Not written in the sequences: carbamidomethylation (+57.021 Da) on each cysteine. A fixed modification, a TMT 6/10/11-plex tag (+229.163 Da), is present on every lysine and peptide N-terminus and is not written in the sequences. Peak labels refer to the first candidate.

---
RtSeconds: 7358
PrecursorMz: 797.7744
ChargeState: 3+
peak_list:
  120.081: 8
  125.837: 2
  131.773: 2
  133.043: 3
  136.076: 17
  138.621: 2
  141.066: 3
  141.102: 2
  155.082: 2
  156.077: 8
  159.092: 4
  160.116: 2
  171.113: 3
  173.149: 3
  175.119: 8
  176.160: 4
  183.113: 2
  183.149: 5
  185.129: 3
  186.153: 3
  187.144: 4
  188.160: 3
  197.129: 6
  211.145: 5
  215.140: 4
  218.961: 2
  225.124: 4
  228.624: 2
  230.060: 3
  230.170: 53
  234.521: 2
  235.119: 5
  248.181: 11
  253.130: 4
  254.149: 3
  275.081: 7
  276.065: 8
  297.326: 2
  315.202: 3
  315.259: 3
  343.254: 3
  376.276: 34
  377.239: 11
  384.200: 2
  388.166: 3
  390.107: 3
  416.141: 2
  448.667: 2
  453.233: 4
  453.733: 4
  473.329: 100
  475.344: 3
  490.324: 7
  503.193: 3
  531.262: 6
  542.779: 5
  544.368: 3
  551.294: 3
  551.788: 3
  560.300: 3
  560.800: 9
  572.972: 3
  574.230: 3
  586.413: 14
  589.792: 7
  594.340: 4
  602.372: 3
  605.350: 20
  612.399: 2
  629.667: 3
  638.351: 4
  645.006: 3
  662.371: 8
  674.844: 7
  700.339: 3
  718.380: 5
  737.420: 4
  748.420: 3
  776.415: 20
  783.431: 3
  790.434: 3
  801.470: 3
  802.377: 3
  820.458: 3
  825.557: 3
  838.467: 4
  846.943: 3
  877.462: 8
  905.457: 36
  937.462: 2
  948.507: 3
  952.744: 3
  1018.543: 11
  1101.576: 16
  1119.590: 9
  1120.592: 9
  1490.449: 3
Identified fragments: {"120.081": "imm. F", "133.043": "imm. C(cam)", "183.149": "int. LP-CO", "185.129": "int. LA", "187.144": "int. LT-CO", "197.129": "int. LT-H2O", "211.145": "int. LP", "215.140": "int. LT", "230.170": "intact tag", "275.081": "int. CN", "276.065": "int. DC", "376.276": "y1", "377.239": "b1", "388.166": "int. CNL", "390.107": "int. DCN", "416.141": "int. DGNE", "473.329": "y2", "490.324": "b2", "503.193": "int. DCNL", "586.413": "y3", "605.350": "b3", "662.371": "b4", "748.420": "a5", "776.415": "b5", "877.462": "a6", "905.457": "b6", "1018.543": "b7", "1101.576": "b8-H2O", "1119.590": "b8", "1120.592": "b8 iso1"}
Interpretation: FLDGNELTLADCNLLPK
Confidence: secure, 99%
PTMs: only the fixed ones
Molecular formula: C101[13C]8H177N23[15N]2O32S
Calculated mass: 2390.2921 Da
Error: +3.9 ppm
Source protein: Chloride intracellular channel protein 1 (Clic1, Q9Z1Q5)
Residues: 167-183
Taxon: Mus musculus
Precursor neutral mass: 2390.301 Da

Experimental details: Sample organism: Mus musculus. Enzyme: trypsin. Measured on Orbitrap Fusion Lumos.